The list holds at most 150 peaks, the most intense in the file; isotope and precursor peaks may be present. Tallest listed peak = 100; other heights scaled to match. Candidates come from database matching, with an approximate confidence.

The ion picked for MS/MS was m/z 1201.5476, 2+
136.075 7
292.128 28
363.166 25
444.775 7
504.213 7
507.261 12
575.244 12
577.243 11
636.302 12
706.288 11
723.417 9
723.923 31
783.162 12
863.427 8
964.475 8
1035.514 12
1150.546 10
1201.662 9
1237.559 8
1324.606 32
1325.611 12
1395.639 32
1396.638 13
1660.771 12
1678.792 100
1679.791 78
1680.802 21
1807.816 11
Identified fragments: 507.261 [y4+] | 636.302 [y5+] | 863.427 [y7+] | 964.475 [y8+] | 1035.514 [y9+] | 1150.546 [y10+] | 1237.559 [y11+] | 1324.606 [y12+] | 1395.639 [y13+] | 1678.792 [y16+] | 292.128 [b3+] | 363.166 [b4+] | 1660.771 [y16-H2O+] | 577.243 [b6-H2O+] | 706.288 [b7-H2O+] | 1325.611 [y12+ isotope] | 1396.638 [y13+ isotope] | 1679.791 [y16+ isotope] | 1680.802 [y16+ 2nd isotope]
Leading candidate: SGFAMTEPSVASSDATNIEC(+57.02)SIK
Confidence in the match: near certain, 99%
Modified residues: carbamidomethylation on C20
Molecular formula: C99H160N26O39S2
Calculated mass: 2401.0777 Da
Error: +1.2 ppm
Bonds covered: 12 of 22
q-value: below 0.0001
Protein match: Acyl-CoA dehydrogenase family member 10 (KK1_001434, A0A151SKA5)
Measured neutral mass: 2401.081 Da

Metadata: The biological material was derived from Cajanus cajan. Recorded for this sample: material: leaf. Enzyme used for proteolysis: trypsin. Data were collected on Q Exactive HF.